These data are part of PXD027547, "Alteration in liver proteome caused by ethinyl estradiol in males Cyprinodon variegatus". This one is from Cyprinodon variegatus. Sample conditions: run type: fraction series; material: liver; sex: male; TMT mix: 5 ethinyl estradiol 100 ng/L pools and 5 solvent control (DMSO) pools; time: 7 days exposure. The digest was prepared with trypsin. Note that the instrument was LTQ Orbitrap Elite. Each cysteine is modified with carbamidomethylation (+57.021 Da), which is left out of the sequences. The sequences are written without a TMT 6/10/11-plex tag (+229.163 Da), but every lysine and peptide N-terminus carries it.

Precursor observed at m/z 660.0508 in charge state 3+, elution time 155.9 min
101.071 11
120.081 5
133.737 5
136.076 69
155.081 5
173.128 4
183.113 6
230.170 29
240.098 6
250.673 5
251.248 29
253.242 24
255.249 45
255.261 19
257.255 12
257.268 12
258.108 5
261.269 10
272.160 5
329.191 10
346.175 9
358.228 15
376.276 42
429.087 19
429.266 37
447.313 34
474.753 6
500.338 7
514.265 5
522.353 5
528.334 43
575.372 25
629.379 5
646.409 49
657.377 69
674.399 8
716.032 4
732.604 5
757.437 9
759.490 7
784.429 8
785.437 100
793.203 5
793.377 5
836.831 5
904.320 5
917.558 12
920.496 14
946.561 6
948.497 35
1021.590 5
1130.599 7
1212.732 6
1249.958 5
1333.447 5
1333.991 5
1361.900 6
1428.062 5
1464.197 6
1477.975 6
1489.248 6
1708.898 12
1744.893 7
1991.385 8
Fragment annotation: 101.071 is immonium Q | 136.076 is immonium Y | 230.170 is cleaved tag | 240.098 is int. EQ-H2O | 258.108 is int. EQ | 272.160 is int. LSA | 358.228 is b1 | 376.276 is y1 | 429.266 is b2 | 447.313 is y2 | 500.338 is a3 | 528.334 is b3 | 575.372 is y3 | 629.379 is y4-NH3 | 646.409 is y4 | 657.377 is b4 | 757.437 is a5 | 759.490 is y5 | 785.437 is b5 | 917.558 is y7 | 948.497 is b6 | 1130.599 is b8-H2O
Candidate: QAVEQYLSAIAQAK
Probability: 99%
Mods: only the fixed ones
Chemical formula: C83[13C]8H150N20[15N]2O26
Mass error: +0.3 ppm
From protein: Alpha-aminoadipic semialdehyde dehydrogenase (A0A3Q2CLA6)
Species: Cyprinodon variegatus
Observed mass: 1977.131 Da
Residues the ladder does not order: S8-A9